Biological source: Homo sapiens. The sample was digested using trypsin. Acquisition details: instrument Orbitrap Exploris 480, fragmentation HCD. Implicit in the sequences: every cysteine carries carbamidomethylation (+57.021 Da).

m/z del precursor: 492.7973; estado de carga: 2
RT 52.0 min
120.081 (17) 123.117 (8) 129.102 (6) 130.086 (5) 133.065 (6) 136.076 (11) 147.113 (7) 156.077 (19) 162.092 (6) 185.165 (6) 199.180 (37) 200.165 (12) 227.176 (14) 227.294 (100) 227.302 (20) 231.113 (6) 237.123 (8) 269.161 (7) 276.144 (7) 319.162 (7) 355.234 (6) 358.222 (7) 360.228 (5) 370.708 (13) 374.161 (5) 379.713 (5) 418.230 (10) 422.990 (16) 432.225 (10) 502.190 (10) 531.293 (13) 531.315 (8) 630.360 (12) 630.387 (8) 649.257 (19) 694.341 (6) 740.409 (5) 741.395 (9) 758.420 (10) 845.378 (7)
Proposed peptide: LLQVVYLH (very high, 99%)
Matched intensity: 31%
Cleavages seen: 6 of 7
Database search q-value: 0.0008
Protein match: Biglycan (BGN, P21810)
Protein positions: 301-308
Organism: Homo sapiens
Measured neutral mass: 983.580 Da
Residues the ladder does not order: none
Peak identities: {"199.180": "a2", "156.077": "y1", "227.176": "b2", "531.293": "y4", "630.360": "y5", "136.076": "immonium Y", "432.225": "y3", "758.420": "y6", "741.395": "y6-NH3", "269.161": "y2", "355.234": "b3", "379.713": "y6²⁺"}